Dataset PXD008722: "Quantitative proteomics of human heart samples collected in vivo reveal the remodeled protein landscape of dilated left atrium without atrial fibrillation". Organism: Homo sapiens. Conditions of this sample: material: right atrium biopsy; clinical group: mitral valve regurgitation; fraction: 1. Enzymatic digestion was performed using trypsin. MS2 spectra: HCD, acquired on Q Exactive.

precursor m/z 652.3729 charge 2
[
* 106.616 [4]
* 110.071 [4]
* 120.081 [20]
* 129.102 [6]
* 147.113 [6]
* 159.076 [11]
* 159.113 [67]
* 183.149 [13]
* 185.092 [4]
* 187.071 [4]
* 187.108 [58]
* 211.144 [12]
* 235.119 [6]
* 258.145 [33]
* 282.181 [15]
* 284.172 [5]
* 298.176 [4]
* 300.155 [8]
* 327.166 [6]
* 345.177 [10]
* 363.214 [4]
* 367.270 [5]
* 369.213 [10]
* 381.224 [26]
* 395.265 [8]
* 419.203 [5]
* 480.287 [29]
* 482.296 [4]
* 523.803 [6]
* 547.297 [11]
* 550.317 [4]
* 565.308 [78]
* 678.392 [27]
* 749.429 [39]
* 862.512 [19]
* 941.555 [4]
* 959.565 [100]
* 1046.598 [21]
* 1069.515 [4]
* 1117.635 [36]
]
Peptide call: SVASPLALPSPHK
Probability correct: 99%
PTMs: none
Molecular formula: C59H98N16O17
Calculated mass: 1302.7296 Da
Error: +1.3 ppm
Matched intensity: 93%
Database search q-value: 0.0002
Source protein: Sorbin and SH3 domain-containing protein 1 (SORBS1, Q9BX66)
Position in protein: 1048-1060
Taxon: Homo sapiens
Order not fixed by the main ion series: S1-V2, P9-S10
Peaks accounted for:
  110.071 Imm-H
  129.102 y(1)-H2O
  147.113 y(1)
  159.076 int. AS
  159.113 a(2)
  183.149 int. PL-CO
  185.092 int. SP
  187.108 b(2)
  211.144 int. PL
  235.119 int. PH
  258.145 b(3)
  282.181 int. PLA
  284.172 y(2)
  298.176 int. SPL
  327.166 b(4)-H2O
  345.177 b(4)
  363.214 y(3)-H2O
  369.213 int. ASPL
  381.224 y(3)
  395.265 int. PLAL
  419.203 int. PSPH
  480.287 y(9) 2+
  523.803 y(10) 2+
  547.297 y(5)-H2O
  550.317 y(11)-H2O 2+
  565.308 y(5)
  678.392 y(6)
  749.429 y(7)
  862.512 y(8)
  941.555 y(9)-H2O
  959.565 y(9)
  1046.598 y(10)
  1117.635 y(11)